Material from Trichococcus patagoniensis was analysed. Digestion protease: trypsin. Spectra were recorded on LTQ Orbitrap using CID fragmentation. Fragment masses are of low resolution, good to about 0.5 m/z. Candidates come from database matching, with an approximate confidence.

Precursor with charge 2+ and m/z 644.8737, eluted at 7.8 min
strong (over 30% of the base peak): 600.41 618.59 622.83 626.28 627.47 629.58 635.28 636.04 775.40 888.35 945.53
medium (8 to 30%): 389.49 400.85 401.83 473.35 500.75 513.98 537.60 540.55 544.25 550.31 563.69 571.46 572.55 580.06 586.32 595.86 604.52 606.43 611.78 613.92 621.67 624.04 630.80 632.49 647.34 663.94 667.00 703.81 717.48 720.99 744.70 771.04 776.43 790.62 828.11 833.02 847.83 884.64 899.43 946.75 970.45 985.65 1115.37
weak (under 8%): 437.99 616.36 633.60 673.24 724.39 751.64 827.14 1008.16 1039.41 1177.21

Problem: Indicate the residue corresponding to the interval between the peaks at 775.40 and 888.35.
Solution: Difference 112.95, in line with leucine or isoleucine (L/I) (residue mass 113.08).

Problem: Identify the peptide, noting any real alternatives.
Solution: SGAKGIKTQVSGR (very high)

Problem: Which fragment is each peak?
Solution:
mz,ion
647.34,y6
775.40,y7
888.35,y8
945.53,y9
473.35,y9²⁺
970.45,b10
1039.41,b11-H2O
636.04,precursor-H2O²⁺
776.43,y7 M+1

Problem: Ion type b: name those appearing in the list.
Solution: b10.

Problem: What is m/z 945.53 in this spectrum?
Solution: That's y9 at m/z 945.53, in other words the last 9 residues (GIKTQVSGR), charge 1+.